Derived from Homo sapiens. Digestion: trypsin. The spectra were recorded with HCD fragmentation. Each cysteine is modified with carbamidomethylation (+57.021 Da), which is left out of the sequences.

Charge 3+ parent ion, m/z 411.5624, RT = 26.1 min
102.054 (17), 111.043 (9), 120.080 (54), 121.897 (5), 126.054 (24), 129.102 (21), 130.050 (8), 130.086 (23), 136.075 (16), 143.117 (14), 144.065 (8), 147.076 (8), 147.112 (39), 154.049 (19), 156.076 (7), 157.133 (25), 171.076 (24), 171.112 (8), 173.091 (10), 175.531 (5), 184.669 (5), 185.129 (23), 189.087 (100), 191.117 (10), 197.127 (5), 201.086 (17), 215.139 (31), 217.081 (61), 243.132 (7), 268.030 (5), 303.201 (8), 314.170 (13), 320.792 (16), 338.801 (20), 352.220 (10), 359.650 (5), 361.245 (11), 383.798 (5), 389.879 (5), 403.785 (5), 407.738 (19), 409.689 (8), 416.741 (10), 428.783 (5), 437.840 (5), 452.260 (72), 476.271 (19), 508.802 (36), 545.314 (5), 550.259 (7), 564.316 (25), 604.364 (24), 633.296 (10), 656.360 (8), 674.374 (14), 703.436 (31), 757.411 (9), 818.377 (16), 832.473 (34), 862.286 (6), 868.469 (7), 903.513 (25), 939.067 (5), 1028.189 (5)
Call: SELAEVKDTLK (0.99)
Modified residues: none
Molecular formula: C53H93N13O20
Mass error: -0.5 ppm
Bond coverage: 8 of 10
From protein: EMILIN-2 (EMILIN2, Q9BXX0)
Position in protein: 264-274
Protein's organism: Homo sapiens
Precursor neutral mass: 1231.665 Da
Fragment assignments:
147.112 → y_1
361.245 → y_3
476.271 → y_4
604.364 → y_5
703.436 → y_6
352.220 → y_6^2
832.473 → y_7
416.741 → y_7^2
903.513 → y_8
452.260 → y_8^2
508.802 → y_9^2
217.081 → b_2
757.411 → b_7
129.102 → y_1-H2O
130.086 → y_1-NH3
407.738 → y_7-H2O^2
564.316 → y_10-H2O^2
189.087 → a_2
157.133 → int. LA-CO
173.091 → int. AE-CO
185.129 → int. LA
197.127 → int. TL-H2O
201.086 → int. AE
215.139 → int. TL
243.132 → int. EL
314.170 → int. ELA
102.054 → immonium E